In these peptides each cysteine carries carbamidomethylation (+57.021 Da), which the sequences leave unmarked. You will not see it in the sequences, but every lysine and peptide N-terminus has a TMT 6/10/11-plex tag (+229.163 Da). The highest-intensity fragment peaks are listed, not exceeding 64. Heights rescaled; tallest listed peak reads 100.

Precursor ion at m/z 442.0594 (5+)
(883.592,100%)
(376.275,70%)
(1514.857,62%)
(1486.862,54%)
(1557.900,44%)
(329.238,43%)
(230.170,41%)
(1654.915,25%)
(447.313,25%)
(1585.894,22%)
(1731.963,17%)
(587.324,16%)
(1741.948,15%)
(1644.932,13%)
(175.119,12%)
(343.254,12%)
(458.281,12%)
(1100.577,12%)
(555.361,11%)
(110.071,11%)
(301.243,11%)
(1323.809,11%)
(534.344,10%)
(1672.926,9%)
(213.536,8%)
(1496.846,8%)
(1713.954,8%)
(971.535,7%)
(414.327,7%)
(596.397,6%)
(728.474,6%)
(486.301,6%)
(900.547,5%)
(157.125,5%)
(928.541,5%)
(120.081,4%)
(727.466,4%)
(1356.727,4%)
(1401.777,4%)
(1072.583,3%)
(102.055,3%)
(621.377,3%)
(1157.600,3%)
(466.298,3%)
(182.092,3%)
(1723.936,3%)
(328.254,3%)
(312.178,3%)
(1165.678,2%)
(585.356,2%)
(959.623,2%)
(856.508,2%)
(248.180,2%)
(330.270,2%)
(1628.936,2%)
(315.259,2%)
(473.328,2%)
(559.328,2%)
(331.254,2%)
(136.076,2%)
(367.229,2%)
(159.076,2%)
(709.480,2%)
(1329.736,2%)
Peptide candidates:
1) LDELRDEGKASSAK, probability 0.99
PTMs: only the fixed ones | Formula: C86[13C]12H167N22[15N]3O31 | Theoretical neutral mass: 2205.2573 Da | Share of listed intensity explained: 62% | Bonds covered: 12 of 13 | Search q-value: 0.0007 | Species: Homo sapiens
Peaks accounted for: 376.28 -> y1, 447.31 -> y2, 534.34 -> y3, 621.38 -> y4, 343.25 -> b1, 458.28 -> b2, 587.32 -> b3, 856.51 -> b5, 971.54 -> b6, 1100.58 -> b7, 1157.60 -> b8, 1514.86 -> b9, 1585.89 -> b10, 1672.93 -> b11, 1731.96 -> y12-NH3, 1496.85 -> b9-H2O, 1654.92 -> b11-H2O, 1741.95 -> b12-H2O, 315.26 -> a1, 559.33 -> a3, 1072.58 -> a7, 1486.86 -> a9, 1557.90 -> a10, 1644.93 -> a11, 159.08 -> int(AS), 102.06 -> imm E, 230.17 -> whole tag

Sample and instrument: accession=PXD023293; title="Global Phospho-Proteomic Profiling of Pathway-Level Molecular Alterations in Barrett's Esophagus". Sample species: Homo sapiens. Sample details: material: esophageal biopsy; multiplexed: Barrett's esophagus, paired adjacent normal and non-Barrett's control biopsies. The sample was digested using trypsin. Spectra were acquired on Q Exactive HF-X. Multiply charged fragments may be listed at their singly charged m/z, since the data were charge-deconvoluted.